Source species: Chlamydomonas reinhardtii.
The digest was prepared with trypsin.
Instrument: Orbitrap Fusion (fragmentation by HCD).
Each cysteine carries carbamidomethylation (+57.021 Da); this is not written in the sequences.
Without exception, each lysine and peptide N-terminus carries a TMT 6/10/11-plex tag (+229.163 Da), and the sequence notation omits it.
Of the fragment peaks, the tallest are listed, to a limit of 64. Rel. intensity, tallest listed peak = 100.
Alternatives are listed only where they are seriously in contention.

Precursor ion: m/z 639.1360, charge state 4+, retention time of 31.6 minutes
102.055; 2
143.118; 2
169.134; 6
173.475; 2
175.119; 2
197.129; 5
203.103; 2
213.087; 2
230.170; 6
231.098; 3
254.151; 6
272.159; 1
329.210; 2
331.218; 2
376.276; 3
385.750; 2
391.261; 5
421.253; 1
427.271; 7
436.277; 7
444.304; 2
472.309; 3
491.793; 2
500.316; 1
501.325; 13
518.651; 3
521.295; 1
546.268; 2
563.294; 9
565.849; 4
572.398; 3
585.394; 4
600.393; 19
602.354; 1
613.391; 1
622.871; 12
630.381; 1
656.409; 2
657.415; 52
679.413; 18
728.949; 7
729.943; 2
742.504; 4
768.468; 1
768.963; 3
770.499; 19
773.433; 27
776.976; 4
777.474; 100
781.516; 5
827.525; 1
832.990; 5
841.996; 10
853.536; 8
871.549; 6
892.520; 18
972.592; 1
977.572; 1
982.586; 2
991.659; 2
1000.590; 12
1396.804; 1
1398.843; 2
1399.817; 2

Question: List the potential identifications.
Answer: TLGVGITEPVLNKPLPSGFR
Estimated probability: 99%

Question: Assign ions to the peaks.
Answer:
imm(E): 102.055
int(PV-CO): 169.134
y(1): 175.119
int(PV): 197.129
int(TE-CO): 203.103
int(TE-H2O): 213.087
whole tag: 230.170
int(TE): 231.098
int(GIT-H2O): 254.151
int(GIT): 272.159
b(1): 331.218
b(2): 444.304
int(NK): 472.309
b(3): 501.325
y(12)^3+: 518.651
y(5)-NH3: 546.268
y(5): 563.294
y(8)^2+: 565.849
a(4): 572.398
int(LNK): 585.394
b(4): 600.393
y(9)^2+: 622.871
b(5): 657.415
y(10)^2+: 679.413
y(11)^2+: 728.949
a(6): 742.504
y(12)-H2O^2+: 768.468
y(12)-NH3^2+: 768.963
b(6): 770.499
y(7): 773.433
y(12)^2+: 777.474
int(PVLNK): 781.516
y(13)-H2O^2+: 832.990
y(13)^2+: 841.996
b(7)-H2O: 853.536
b(7): 871.549
y(14)^2+: 892.520
a(8): 972.592
y(16)^2+: 977.572
b(8)-H2O: 982.586
b(8): 1000.590

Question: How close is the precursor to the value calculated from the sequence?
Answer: Compared with the calculated m/z (639.1347), the error amounts to +2.1 ppm.

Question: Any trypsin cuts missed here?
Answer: No missed sites.